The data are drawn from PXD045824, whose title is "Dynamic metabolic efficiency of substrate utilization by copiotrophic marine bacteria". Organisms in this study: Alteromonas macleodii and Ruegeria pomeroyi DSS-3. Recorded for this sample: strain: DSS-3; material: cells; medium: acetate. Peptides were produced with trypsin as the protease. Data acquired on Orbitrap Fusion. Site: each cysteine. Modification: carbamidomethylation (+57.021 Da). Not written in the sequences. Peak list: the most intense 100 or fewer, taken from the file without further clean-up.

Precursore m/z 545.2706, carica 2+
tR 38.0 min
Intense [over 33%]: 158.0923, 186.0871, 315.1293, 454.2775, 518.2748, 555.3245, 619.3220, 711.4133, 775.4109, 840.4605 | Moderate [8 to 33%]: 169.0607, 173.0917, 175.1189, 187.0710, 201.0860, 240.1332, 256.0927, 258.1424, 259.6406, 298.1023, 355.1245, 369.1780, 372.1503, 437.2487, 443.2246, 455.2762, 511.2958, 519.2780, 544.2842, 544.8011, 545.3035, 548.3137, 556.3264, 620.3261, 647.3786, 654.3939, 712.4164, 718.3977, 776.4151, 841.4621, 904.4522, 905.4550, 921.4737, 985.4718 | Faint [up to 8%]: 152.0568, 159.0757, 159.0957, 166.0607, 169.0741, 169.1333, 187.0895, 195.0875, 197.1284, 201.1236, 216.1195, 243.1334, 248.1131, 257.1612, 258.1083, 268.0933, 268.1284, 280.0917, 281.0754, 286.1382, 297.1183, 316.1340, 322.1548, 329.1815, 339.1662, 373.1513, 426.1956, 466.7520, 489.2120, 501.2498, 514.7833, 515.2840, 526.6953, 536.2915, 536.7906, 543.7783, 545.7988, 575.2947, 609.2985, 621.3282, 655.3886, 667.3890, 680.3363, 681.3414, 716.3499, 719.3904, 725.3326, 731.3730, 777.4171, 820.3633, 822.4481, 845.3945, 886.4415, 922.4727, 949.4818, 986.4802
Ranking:
1) NAEGVTPVM(+15.99)R 99%
Precursor error: -1.6 ppm
Share of listed intensity explained: 78%
Observed mass: 1088.527 Da
Residues whose order the peaks leave open: N1-A2, P7-V8
Fragment assignments: 158.0923 (a2), 159.0757 (internal-EG-CO), 159.0957 (a2 isotope), 169.0607 (b2-NH3), 169.1333 (internal-PV-CO), 173.0917 (internal-AE-CO), 175.1189 (y1), 186.0871 (b2), 187.0710 (internal-EG), 187.0895 (b2 isotope), 197.1284 (internal-PV), 201.0860 (internal-AE), 201.1236 (internal-VT), 240.1332 (internal-GVT-H2O), 258.1083 (internal-AEG), 258.1424 (internal-GVT), 268.1284 (internal-EGV-H2O), 286.1382 (internal-EGV), 297.1183 (b3-H2O), 298.1023 (b3-NH3), 315.1293 (b3), 316.1340 (b3 isotope), 322.1548 (y2), 355.1245 (b4-NH3), 372.1503 (b4), 373.1513 (b4 isotope), 454.2775 (y4-CH4SO), 455.2762 (y4-CH4SO isotope), 501.2498 (y4-NH3), 518.2748 (y4), 519.2780 (y4 isotope), 555.3245 (y5-CH4SO), 556.3264 (y5-CH4SO isotope), 619.3220 (y5), 620.3261 (y5 isotope), 621.3282 (y5 2nd isotope), 654.3939 (y6-CH4SO), 711.4133 (y7-CH4SO), 712.4164 (y7-CH4SO isotope), 718.3977 (y6), 775.4109 (y7), 776.4151 (y7 isotope), 777.4171 (y7 2nd isotope), 840.4605 (y8-CH4SO), 841.4621 (y8-CH4SO isotope), 886.4415 (y8-H2O), 904.4522 (y8), 905.4550 (y8 isotope)